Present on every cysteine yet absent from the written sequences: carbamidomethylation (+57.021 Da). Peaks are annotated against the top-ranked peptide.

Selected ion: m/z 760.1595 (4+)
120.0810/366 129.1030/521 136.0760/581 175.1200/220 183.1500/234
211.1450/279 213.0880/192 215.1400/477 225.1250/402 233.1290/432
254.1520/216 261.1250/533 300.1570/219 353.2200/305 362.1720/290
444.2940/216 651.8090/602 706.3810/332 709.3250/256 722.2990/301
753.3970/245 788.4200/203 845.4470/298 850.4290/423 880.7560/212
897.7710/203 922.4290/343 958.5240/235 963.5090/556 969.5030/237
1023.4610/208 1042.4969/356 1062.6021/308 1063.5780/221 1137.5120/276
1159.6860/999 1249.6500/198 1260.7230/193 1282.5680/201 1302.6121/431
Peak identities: y6 at 706.3810, y12 at 1249.6500, y16²⁺ at 788.4200, b8 at 850.4290, b9 at 963.5090, b17²⁺ at 845.4470, y1-H2O at 129.1030, Imm-F at 120.0810
Leading candidate: IWDHVAGAIVVTEAGGIVTDAAGKPLDFSK [tentative]
Observed mass: 3036.609 Da

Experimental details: The sample is from Arabidopsis thaliana. Experimental condition: strain: Col-0; genotype: wild type; material: seedlings (cotyledons); treatment: none (no lincomycin); time: 6 days after sowing; extract: soluble protein fraction. The enzyme used for digestion was trypsin. Spectra from Q Exactive.